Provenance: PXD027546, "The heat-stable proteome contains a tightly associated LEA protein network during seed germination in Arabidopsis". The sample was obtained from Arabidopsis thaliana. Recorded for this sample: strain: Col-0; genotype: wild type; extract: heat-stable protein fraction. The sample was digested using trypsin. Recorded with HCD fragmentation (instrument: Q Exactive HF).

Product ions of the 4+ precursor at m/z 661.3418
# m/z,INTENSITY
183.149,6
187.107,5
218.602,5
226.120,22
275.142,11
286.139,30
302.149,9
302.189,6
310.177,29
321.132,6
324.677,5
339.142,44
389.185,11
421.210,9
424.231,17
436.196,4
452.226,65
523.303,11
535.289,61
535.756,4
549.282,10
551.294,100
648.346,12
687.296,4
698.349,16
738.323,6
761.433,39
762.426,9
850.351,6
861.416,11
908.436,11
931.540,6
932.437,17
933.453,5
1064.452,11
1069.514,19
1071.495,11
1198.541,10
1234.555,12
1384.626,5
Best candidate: [Carbamidomethyl]-GSHLVPLIGIDVWEHAYYPQYK [likely]; or GSH[Carbamidomethyl]LVPLIGIDVWEHAYYPQYK [unlikely]
Peak identities, assuming the first:
- 226.120: PQ internal
- 286.139: GID internal
- 310.177: y2+
- 321.132: b3-H2O+
- 324.677: b6++
- 339.142: b3+
- 389.185: YPQ internal
- 421.210: y3-NH3+
- 424.231: a4+
- 452.226: b4+
- 523.303: a5+
- 535.289: y4+
- 551.294: b5+
- 648.346: b6+
- 698.349: y5+
- 761.433: b7+
- 861.416: y6+
- 931.540: b9+
- 1069.514: y8+
- 1198.541: y9+
- 1384.626: y10+